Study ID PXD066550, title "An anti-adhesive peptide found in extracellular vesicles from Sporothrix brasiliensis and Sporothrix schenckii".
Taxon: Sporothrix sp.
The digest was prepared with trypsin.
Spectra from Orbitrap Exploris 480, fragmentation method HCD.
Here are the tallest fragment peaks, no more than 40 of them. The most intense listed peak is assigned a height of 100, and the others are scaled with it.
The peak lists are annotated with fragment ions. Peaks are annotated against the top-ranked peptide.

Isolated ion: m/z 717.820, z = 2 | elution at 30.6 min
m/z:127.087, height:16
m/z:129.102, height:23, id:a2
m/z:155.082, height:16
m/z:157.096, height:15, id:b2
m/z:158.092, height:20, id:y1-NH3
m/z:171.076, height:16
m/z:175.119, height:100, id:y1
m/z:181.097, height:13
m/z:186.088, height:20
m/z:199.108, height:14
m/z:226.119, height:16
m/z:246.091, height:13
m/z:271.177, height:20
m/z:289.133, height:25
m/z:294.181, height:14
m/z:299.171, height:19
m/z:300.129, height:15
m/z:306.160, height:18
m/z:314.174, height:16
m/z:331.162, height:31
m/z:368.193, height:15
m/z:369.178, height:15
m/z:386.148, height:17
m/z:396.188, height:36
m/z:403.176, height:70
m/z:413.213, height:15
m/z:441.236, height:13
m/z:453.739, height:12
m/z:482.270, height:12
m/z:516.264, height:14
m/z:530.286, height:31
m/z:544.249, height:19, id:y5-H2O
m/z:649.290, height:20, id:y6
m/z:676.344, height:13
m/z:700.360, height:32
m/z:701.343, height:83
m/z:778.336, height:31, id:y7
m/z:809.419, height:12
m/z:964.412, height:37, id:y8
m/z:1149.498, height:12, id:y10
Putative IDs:
* VGEGQWESDQSGR (prob. 0.99)
Modifications: none; Elemental formula: C58H87N19O24; Neutral mass: 1433.625 Da